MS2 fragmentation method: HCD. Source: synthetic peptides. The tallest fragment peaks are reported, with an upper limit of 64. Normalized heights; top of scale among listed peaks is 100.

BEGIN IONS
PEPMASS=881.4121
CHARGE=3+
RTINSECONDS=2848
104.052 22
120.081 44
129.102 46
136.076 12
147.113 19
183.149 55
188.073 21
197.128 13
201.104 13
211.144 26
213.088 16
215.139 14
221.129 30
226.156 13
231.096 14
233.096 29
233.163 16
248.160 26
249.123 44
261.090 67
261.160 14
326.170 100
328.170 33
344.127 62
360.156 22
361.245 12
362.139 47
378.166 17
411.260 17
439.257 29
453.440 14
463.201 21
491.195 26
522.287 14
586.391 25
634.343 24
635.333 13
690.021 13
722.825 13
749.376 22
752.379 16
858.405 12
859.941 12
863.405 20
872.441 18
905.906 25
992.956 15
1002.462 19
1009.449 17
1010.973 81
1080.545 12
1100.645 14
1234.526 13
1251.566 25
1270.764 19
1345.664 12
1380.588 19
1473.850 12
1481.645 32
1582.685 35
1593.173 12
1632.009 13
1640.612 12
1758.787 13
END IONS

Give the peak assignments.
147.11: y1
248.16: y2
634.34: y5
749.38: y6
1009.45: y8
1251.57: y10
1380.59: y11
1481.65: y12
1582.69: y13
905.91: y15++
1010.97: y17++
261.09: b2
362.14: b3
129.10: y1-H2O
1234.53: y10-NH3
1002.46: y17-NH3++
344.13: b3-H2O
491.20: b4-H2O
233.10: a2
183.15: int. IP-CO
197.13: int. LT-H2O
211.14: int. IP
213.09: int. ET-H2O
215.14: int. LT
221.13: int. TF-CO
231.10: int. ET
233.16: int. FI-CO
249.12: int. TF
261.16: int. FI
326.17: int. PID
360.16: int. ETF-H2O
378.17: int. ETF
439.26: int. IPID
104.05: imm. M
120.08: imm. F

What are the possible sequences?
METFIPIDLTTENQEMDKEETK (99%)

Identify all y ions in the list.
y1, y2, y5, y6, y8, y10, y11, y12, y13, y15 and y17.

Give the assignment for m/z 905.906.
m/z 905.906 corresponds to y15++, i.e. the last 15 residues (DLTTENQEMDKEETK), charge 2+.